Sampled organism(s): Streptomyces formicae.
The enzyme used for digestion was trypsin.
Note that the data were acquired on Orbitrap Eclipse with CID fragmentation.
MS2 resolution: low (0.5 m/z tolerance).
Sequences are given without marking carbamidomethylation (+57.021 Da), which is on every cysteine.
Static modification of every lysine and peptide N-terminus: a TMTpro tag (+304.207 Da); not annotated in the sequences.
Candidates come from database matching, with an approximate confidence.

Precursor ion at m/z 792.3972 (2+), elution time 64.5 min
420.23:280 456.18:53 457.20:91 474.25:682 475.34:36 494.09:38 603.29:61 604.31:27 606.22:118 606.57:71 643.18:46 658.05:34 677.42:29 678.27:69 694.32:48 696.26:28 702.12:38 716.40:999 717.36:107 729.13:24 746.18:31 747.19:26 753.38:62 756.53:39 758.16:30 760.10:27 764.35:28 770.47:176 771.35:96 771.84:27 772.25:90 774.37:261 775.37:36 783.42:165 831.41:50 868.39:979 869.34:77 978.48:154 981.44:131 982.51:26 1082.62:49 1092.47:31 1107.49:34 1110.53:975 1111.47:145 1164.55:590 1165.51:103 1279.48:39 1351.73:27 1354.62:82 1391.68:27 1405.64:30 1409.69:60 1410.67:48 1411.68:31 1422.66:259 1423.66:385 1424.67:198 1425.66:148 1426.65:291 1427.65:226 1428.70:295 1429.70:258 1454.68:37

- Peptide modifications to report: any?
  None to report.

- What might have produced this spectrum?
  - DGEFDLEPTTR, 0.99

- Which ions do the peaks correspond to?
  474.25 y4 | 603.29 y5 | 716.40 y6 | 831.41 y7 | 978.48 y8 | 1107.49 y9 | 1164.55 y10 | 420.23 b1 | 606.22 b3 | 753.38 b4 | 868.39 b5 | 981.44 b6 | 1110.53 b7 | 1409.69 b10 | 456.18 y4-H2O | 457.20 y4-NH3 | 1092.47 b7-H2O | 1391.68 b10-H2O | 1082.62 a7 | 783.42 prec-H2O++ | 475.34 y4 isotope | 604.31 y5 isotope | 717.36 y6 isotope | 869.34 b5 isotope | 982.51 b6 isotope | 1111.47 b7 isotope | 1165.51 y10 isotope | 1410.67 b10 isotope

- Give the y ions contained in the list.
  y4, y5, y6, y7, y8, y9 and y10.

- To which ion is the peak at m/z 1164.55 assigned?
  Ion: y10. m/z: 1164.55. Corresponds to the last 10 residues (GEFDLEPTTR), charge 1+.